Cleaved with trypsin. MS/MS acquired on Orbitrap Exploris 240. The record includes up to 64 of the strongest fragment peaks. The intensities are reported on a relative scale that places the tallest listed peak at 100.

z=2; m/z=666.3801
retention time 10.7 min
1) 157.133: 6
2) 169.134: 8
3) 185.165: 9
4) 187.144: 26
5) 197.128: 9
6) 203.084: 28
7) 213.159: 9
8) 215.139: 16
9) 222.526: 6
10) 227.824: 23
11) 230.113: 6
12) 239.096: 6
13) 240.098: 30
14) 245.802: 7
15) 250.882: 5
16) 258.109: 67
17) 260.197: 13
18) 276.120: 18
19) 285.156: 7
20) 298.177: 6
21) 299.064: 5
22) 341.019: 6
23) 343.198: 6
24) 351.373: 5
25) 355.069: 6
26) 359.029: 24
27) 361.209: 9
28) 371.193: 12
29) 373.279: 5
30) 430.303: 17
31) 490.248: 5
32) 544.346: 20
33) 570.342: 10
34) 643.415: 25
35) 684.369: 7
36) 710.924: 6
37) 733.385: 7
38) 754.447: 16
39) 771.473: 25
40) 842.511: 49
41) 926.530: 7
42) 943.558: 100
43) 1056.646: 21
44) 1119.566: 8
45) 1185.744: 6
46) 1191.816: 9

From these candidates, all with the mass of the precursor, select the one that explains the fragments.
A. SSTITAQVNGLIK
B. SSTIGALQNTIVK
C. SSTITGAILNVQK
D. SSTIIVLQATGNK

The answer is A. Count the b and y ions that match: 11 for A, 3 for B, 5 for C and 4 for D.

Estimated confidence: confident
What each peak is: 187.14 = internal-TI-28, 197.13 = internal-TI-18, 215.14 = internal-TI, 258.11 = b3-18, 260.20 = y2, 276.12 = b3, 285.16 = internal-NGL, 371.19 = b4-18, 373.28 = y3, 430.30 = y4, 490.25 = b5, 544.35 = y5, 570.34 = y11-18^2, 643.42 = y6, 754.45 = y7-17, 771.47 = y7, 842.51 = y8, 926.53 = y9-17, 943.56 = y9, 1056.65 = y10